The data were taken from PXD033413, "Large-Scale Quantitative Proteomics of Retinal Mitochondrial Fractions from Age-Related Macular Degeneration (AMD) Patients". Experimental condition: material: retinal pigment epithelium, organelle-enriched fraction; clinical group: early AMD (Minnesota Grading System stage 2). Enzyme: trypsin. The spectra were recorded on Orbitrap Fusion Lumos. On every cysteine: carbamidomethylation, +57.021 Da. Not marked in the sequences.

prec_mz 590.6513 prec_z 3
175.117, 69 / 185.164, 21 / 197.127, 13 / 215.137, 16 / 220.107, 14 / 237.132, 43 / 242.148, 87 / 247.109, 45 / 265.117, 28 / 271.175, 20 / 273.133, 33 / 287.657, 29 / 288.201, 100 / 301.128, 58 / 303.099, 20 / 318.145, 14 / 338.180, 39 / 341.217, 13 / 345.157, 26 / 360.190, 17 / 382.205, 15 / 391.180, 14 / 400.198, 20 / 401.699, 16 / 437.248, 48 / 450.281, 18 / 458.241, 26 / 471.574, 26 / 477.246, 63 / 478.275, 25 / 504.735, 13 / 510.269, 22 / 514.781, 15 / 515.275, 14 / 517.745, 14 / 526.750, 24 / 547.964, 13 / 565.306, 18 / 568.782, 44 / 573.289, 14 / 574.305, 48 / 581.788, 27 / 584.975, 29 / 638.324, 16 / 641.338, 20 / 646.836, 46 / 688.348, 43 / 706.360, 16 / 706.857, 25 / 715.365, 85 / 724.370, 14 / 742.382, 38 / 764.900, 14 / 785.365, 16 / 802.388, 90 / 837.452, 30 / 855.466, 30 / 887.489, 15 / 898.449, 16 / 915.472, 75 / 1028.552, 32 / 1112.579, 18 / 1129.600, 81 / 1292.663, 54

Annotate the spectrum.
175.117  y1
338.180  y2
437.248  y3
574.305  y4
287.657  y4++
688.348  y5
802.388  y6
401.699  y6++
915.472  y7
458.241  y7++
1028.552  y8
514.781  y8++
1129.600  y9
565.306  y9++
1292.663  y10
646.836  y10++
715.365  y11++
764.900  y12++
510.269  y12+++
547.964  y13+++
242.148  b3
341.217  b4
478.275  b5
641.338  b6
742.382  b7
855.466  b8
785.365  y6-NH3
898.449  y7-NH3
1112.579  y9-NH3
638.324  y10-NH3++
706.360  y11-H2O++
706.857  y11-NH3++
724.370  b7-H2O
837.452  b8-H2O
450.281  a5
584.975  prec-NH3+++
197.127  internal TI-H2O
215.137  internal TI
237.132  internal VH
265.117  internal YT
273.133  internal HY-CO
301.128  internal HY
400.198  internal VHY

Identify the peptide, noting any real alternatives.
GAIVHYTILNNHVYR
How sure: high, 99%